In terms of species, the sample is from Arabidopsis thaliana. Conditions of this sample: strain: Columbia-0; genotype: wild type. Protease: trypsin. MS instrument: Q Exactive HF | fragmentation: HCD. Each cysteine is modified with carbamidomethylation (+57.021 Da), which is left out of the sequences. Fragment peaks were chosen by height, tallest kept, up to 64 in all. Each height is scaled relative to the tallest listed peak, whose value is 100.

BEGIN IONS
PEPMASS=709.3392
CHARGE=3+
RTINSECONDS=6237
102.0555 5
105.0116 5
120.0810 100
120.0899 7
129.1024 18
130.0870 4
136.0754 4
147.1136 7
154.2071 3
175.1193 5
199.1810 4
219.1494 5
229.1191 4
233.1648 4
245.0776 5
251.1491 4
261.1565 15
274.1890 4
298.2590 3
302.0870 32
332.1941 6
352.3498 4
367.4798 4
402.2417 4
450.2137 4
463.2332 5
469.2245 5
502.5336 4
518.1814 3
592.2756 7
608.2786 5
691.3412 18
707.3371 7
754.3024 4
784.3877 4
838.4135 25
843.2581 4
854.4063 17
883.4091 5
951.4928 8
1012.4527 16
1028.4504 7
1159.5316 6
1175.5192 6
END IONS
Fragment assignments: 147.1136 (y1 +K), 261.1565 (y2 +N), 332.1941 (y3 +A), 463.2332 (y4 +M), 592.2756 (y5 +E), 691.3412 (y6 +V), 838.4135 (y7 +F), 951.4928 (y8 +L), 707.3371 (y12(2+)), 251.1491 (b2 +IH), 469.2245 (b4 +M[+15.9949]A), 784.3877 (b7 +PFA), 450.2137 (b8(2+) +D), 1028.4504 (b9 +E), 1175.5192 (b10 +F), 129.1024 (y1-H2O), 130.0870 (y1-NH3), 229.1191 (internal-VE), 245.0776 (internal-DE), 102.0555 (immonium E), 120.0810 (immonium F)
Likeliest peptide: IHM[+15.9949]APFADEFLFVEMANK
Probability correct: 99%
Precursor error: -2.6 ppm | Measured neutral mass: 2124.996 Da | Order not fixed by the main ion series: I1-H2, M3-A4, P5-F6